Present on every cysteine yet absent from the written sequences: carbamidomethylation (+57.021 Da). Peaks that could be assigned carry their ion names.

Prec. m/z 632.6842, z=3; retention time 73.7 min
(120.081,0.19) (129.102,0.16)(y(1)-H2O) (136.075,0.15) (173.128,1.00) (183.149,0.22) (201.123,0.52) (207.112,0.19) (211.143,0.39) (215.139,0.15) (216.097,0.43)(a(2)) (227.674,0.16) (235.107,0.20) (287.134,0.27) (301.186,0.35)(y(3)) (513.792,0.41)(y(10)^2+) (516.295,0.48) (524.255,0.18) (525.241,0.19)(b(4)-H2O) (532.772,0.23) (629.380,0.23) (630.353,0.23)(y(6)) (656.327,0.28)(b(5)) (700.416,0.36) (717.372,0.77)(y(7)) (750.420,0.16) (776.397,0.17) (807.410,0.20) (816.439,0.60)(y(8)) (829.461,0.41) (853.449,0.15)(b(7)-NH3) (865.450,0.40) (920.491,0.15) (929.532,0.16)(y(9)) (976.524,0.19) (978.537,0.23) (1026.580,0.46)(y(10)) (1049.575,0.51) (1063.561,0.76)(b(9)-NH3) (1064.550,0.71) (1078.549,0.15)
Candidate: ENQK[Carbamyl]ILTPLVSLDTPGK
Confidence: 0.40
Lower-ranked matches: none found
Precursor neutral mass: 1895.031 Da

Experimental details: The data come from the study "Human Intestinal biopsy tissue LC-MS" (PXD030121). Sample source (organism): Homo sapiens. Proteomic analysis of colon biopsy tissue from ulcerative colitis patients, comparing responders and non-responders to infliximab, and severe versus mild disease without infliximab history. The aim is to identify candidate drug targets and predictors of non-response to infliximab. Sample conditions: material: colon biopsy tissue; clinical group: severe ulcerative colitis; treatment: none (no infliximab history). Protease for the digest: trypsin. The instrument was Orbitrap Exploris 480, and the fragmentation method was HCD.